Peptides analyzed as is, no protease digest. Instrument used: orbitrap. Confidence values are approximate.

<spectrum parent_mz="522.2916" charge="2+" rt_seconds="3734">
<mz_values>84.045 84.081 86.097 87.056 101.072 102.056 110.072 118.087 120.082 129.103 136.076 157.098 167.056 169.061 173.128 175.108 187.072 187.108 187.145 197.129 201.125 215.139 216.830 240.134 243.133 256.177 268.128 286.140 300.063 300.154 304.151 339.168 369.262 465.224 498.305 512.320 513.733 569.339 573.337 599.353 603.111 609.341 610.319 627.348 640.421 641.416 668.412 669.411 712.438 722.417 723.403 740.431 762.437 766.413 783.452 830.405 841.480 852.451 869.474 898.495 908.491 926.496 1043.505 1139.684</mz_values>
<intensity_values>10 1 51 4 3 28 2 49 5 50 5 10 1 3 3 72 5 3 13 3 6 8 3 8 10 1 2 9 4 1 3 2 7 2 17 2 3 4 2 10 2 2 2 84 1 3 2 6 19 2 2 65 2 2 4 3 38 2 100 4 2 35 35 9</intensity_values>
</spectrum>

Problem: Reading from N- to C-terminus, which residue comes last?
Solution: Valine, symbol V.

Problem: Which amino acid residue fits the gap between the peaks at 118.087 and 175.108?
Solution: The match is glycine (G): gap 57.021, residue mass 57.021.

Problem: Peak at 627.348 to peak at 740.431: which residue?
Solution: Gap of 113.083 observed, consistent with residue mass 113.084 for leucine or isoleucine (L/I).

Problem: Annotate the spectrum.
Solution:
118.087  y1
175.108  y2
304.151  y3
256.177  b2
369.262  b3
498.305  b4
627.348  b5
740.431  b6
869.474  b7
926.496  b8
157.098  y2-H2O
286.140  y3-H2O
609.341  b5-H2O
610.319  b5-NH3
722.417  b6-H2O
723.403  b6-NH3
852.451  b7-NH3
908.491  b8-H2O
599.353  a5
712.438  a6
841.480  a7
898.495  a8
169.061  int EG-H2O
187.072  int EG
215.139  int LE-CO
243.133  int LE
300.154  int LEG
84.045  imm(E-H2O)
86.097  imm(L/I)
102.056  imm(E)

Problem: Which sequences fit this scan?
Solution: RVLEELEGV
Certainty: 0.99

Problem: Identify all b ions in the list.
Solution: b2, b3, b4, b5, b6, b7 and b8.

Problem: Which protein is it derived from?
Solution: Phosphatidylinositol 4-kinase alpha (PI4KA, P42356), residues 218 to 226.